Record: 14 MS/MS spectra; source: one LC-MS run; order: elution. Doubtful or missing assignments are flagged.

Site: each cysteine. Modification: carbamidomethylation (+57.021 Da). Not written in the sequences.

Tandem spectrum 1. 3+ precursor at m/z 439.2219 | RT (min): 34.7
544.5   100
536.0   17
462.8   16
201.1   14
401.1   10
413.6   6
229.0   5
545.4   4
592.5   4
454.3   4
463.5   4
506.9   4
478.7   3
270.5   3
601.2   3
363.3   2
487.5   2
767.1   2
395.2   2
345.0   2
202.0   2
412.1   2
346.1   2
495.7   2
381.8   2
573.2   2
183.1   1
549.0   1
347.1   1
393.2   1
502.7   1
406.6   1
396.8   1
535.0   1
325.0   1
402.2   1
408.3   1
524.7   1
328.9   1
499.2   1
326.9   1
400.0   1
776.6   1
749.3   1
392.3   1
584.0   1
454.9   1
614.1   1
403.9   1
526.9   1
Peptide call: DLYVRENRHN (prob. 95%)
Error: +0.7 ppm
Fragment ions: 462.8 y7++, 544.5 y8++, 363.3 y8+++, 401.1 y9+++, 229.0 b2, 201.1 a2

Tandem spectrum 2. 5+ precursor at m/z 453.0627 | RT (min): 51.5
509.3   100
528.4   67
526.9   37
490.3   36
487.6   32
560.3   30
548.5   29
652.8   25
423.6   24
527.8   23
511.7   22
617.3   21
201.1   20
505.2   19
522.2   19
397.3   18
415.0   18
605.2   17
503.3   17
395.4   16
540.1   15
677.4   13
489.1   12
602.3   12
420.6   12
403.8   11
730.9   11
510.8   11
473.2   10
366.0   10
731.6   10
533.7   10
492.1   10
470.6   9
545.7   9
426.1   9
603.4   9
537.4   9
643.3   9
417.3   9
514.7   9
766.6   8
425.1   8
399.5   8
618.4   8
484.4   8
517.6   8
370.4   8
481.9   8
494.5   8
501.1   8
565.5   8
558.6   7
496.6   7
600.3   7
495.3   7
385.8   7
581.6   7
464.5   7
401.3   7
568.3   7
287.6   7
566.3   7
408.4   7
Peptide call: DISKRKGRDSFVAALNSRLK (prob. 90%)
Error: +0.3 ppm
Fragment ions: 503.3 y4, 617.3 y5, 401.3 y7++, 730.9 b13++, 487.6 b13+++, 766.6 b14++, 618.4 y5 13C

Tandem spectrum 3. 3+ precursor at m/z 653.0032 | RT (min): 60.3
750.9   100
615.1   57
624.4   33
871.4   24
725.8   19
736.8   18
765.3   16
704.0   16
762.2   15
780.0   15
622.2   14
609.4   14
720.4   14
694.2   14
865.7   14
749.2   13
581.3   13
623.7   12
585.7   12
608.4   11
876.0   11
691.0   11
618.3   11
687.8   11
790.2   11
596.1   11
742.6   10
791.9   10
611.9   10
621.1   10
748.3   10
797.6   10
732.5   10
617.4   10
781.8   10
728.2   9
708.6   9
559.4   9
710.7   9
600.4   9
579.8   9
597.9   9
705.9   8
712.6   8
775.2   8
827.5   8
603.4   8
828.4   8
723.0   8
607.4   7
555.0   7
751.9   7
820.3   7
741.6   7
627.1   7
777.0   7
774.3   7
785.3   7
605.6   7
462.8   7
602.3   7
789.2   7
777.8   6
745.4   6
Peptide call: DTSVRKQYNEELVFTK (prob. 90%)
Error: -3.8 ppm
Fragment ions: 736.8 y6, 865.7 y7, 871.4 y14++, 615.1 y15+++, 687.8 b6

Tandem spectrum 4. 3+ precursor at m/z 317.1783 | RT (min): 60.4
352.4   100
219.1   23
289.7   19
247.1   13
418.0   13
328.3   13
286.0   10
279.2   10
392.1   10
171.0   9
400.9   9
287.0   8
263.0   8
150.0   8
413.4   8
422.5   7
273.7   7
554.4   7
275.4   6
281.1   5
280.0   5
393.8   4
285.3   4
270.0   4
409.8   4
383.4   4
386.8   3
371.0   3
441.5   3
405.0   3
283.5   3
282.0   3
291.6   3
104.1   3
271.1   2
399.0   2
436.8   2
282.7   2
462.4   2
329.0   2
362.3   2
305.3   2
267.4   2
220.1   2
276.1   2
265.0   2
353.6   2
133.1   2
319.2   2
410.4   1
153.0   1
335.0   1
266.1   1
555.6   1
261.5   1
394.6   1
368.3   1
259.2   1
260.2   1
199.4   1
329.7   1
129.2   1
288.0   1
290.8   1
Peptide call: DMLKKALM (prob. 85%)
Error: -0.6 ppm
Fragment ions: 150.0 y1, 263.0 y2, 352.4 y6++, 418.0 y7++, 279.2 y7+++, 247.1 b2, 400.9 b7++, 219.1 a2, 392.1 b7-H2O++ or b7-NH3++, 104.1 imm(M)

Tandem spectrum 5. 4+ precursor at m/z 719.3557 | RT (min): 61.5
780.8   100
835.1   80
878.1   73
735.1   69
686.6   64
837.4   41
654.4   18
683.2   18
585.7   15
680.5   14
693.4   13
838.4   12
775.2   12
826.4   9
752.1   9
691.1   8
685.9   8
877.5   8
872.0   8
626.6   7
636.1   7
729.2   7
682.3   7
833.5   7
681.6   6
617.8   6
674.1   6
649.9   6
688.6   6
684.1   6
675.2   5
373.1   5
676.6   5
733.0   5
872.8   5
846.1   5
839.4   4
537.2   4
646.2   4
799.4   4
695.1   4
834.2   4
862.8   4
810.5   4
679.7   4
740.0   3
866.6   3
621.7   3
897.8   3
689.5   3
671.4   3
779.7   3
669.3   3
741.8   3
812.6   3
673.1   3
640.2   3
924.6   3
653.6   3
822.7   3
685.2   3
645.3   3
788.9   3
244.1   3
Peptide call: DQEYHGVQARGQLVRNADNSVTNFR (prob. 95%)
Error: +0.7 ppm
Fragment ions: 537.2 y4, 837.4 y7, 683.2 y18+++, 735.1 y20+++, 780.8 y21+++, 835.1 y22+++, 878.1 y23+++, 244.1 b2, 373.1 b3, 673.1 b5, 838.4 y7 13C

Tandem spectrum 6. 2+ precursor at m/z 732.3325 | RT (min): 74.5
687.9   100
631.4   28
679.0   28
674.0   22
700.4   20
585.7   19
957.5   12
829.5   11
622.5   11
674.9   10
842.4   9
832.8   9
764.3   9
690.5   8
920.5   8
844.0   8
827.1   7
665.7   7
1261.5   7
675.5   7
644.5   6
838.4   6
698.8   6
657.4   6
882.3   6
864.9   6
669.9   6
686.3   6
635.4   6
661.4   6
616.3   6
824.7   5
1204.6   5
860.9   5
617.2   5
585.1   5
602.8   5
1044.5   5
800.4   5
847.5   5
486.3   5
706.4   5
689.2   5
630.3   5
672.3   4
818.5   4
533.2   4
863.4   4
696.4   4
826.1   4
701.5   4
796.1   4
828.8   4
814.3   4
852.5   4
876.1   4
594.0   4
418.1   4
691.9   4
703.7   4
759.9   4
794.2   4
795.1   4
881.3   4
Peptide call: DPRTMVEQSCGIA (prob. 99%)
Error: -2.7 ppm
Fragment ions: 764.3 y7, 863.4 y8, 700.4 b6, 829.5 b7, 957.5 b8, 1044.5 b9, 1204.6 b10, 1261.5 b11, 631.4 b11++, 687.9 b12++, 701.5 b6 13C

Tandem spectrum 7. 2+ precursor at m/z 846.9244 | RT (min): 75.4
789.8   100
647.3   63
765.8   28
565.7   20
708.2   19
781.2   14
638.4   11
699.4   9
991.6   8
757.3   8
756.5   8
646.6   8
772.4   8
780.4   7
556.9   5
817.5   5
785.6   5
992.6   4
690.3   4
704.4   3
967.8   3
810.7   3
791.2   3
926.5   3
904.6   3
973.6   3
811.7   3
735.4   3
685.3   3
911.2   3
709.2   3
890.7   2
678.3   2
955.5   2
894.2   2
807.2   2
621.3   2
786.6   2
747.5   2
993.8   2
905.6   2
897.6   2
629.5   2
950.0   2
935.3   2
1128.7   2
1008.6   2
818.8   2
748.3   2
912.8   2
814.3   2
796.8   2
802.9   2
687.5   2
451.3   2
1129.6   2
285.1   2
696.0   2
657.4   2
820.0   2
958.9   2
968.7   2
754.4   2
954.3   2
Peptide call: DGIDFHSSINRLRY (prob. 99%)
Error: -2.2 ppm
Fragment ions: 451.3 y3, 1008.6 y8, 647.3 y10++, 789.8 y13++, 685.3 b6, 772.4 b7, 817.5 y6-NH3, 904.6 y7-NH3, 991.6 y8-NH3, 992.6 y8-NH3 13C

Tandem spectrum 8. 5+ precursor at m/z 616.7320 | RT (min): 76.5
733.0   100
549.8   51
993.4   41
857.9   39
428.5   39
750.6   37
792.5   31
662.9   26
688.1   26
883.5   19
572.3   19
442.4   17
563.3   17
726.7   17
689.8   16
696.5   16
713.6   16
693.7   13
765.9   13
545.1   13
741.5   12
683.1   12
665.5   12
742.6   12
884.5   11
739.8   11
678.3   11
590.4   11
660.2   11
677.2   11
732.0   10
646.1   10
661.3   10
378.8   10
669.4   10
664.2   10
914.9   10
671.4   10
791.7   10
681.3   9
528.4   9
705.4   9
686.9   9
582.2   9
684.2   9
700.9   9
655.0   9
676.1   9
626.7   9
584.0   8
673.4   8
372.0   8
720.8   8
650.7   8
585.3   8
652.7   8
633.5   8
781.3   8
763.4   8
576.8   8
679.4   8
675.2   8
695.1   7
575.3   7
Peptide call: no peptide assigned

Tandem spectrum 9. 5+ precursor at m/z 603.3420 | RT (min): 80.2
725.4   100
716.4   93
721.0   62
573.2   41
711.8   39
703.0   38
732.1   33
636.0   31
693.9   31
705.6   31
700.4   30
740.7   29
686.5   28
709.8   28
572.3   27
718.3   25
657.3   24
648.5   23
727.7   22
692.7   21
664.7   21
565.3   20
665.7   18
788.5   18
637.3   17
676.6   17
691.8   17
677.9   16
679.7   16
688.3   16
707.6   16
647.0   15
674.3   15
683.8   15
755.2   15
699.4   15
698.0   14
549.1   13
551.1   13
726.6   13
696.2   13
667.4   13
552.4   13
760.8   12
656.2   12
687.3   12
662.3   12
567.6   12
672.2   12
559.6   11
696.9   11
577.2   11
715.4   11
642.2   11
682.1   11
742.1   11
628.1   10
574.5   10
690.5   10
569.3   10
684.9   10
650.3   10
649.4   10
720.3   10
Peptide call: unassigned

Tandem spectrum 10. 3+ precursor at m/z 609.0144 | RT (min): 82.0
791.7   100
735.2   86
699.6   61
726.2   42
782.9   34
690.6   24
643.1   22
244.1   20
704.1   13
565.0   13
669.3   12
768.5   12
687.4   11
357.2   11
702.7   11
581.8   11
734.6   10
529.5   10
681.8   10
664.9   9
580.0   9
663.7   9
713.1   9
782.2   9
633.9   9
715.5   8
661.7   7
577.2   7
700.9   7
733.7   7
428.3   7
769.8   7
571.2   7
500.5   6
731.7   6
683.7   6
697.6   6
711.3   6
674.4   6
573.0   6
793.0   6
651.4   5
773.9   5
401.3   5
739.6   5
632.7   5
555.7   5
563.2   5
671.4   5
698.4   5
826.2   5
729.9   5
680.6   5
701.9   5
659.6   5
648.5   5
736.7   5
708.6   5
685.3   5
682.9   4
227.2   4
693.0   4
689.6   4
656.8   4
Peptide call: no peptide assigned

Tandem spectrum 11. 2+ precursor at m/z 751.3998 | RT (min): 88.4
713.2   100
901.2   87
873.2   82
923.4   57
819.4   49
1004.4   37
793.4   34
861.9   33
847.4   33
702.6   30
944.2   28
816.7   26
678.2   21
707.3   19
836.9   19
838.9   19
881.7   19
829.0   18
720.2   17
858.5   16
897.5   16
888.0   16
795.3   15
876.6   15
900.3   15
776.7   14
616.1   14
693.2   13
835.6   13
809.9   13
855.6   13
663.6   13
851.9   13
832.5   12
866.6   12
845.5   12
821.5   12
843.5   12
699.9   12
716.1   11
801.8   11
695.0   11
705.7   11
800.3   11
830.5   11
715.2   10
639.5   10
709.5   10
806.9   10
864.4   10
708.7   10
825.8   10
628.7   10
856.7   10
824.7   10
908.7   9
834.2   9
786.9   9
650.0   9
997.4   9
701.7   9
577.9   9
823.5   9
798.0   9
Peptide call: no peptide assigned

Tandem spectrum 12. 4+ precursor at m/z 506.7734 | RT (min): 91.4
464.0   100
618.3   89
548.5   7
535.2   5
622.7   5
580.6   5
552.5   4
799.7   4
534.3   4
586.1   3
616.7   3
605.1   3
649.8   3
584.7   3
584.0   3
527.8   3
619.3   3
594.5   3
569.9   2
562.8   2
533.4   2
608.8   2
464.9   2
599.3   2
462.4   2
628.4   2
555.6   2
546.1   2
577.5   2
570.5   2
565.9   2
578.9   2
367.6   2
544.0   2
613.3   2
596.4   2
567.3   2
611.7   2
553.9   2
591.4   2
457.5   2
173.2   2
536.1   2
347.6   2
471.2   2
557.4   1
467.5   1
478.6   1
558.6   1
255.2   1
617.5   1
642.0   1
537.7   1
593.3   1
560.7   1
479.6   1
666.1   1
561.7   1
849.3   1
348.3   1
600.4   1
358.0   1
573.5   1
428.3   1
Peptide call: DLHLDFTLPGFPSIELIP (prob. 80%)
Fragment ions: 594.5 b5

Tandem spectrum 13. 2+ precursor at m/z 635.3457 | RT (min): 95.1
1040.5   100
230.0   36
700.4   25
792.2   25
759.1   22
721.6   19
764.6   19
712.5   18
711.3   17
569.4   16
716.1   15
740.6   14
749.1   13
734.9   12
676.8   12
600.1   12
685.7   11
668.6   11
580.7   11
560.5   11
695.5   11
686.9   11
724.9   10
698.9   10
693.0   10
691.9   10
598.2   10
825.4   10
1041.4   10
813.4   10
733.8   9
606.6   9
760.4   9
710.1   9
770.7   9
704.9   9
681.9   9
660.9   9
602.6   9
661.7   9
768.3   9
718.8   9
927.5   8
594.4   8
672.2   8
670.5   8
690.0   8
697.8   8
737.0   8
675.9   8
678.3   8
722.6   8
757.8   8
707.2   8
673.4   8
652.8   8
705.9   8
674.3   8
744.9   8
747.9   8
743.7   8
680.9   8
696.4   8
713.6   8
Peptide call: DDTILRVNIPN (prob. 90%)
Error: +3.4 ppm
Fragment ions: 230.0 y2, 712.5 y6, 825.4 y7, 813.4 b7, 927.5 b8, 1040.5 b9, 713.6 y6 13C, 1041.4 b9 13C

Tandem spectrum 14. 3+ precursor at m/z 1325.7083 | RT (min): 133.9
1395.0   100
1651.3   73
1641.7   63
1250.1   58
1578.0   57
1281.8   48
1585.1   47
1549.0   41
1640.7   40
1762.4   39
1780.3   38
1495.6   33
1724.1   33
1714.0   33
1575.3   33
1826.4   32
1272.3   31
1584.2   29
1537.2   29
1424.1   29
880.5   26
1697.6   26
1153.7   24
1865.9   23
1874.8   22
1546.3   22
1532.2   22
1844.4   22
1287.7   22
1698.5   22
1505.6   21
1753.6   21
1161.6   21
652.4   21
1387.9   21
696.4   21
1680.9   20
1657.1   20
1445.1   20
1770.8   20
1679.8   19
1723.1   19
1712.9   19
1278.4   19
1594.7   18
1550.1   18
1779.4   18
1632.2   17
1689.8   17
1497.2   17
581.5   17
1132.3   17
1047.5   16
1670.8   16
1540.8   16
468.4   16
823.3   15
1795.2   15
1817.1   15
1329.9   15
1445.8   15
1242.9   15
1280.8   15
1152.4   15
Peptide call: DLPQEILASYKEAYETLGKIGKLILTTYFGSLQSNA (prob. 90%)
Error: +2.6 ppm
Fragment ions: 823.3 y8, 1712.9 y16, 652.4 y18+++, 1584.2 y29++, 1640.7 y30++, 1287.7 y35+++, 696.4 b6, 880.5 b8, 1387.9 b12, 1132.3 b20++, 1445.1 b26++, 1495.6 b27++, 1779.4 b32++, 1272.3 b23-H2O++, 1641.7 b29-H2O++, 1250.1 y34+++ or y23-H2O++

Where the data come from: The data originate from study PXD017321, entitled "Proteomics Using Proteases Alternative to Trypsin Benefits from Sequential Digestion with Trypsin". Sample: Schizosaccharomyces pombe OY26. Sample conditions: strain: oy26; material: whole cell lysate; extract: in-gel digest with AspN. The proteins underwent Asp-N digestion. Acquisition: CID on LTQ Orbitrap Elite. Low-resolution MS/MS; allow 0.5 m/z on fragment masses.